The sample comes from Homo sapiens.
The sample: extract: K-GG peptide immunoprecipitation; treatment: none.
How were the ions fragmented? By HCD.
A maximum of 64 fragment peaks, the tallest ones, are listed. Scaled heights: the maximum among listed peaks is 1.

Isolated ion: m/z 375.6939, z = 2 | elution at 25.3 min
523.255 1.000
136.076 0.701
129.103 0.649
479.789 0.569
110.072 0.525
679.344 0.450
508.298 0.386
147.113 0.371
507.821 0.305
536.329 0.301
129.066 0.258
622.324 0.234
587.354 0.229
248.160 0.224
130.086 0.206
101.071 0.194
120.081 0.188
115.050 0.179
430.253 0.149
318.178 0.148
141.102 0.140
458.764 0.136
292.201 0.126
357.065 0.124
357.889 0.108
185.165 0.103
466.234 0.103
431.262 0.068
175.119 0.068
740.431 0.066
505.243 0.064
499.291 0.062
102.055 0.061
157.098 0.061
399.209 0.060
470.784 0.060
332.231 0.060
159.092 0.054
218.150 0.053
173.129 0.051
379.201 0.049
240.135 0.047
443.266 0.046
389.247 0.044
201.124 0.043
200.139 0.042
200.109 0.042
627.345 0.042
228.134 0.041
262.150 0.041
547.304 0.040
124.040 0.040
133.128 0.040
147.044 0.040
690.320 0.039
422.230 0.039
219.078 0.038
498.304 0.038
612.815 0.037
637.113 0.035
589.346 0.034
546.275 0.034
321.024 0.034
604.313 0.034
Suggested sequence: AGVGSMTK
Estimated probability: 0.99
Modified residues: none
From protein: Small ribosomal subunit protein eS19 (RPS19, P39019)
Position in protein: 70-77
Protein's organism: Homo sapiens
Neutral mass: 749.373 Da
Fragment assignments:
- 523.255: y5
- 129.103: y1-H2O
- 679.344: y7
- 147.113: y1
- 129.066: b2
- 622.324: y6
- 248.160: y2
- 130.086: y1-NH3
- 101.071: a2
- 466.234: y4
- 505.243: y5-H2O
- 379.201: y3
- 200.139: a3
- 228.134: b3
- 604.313: y6-H2O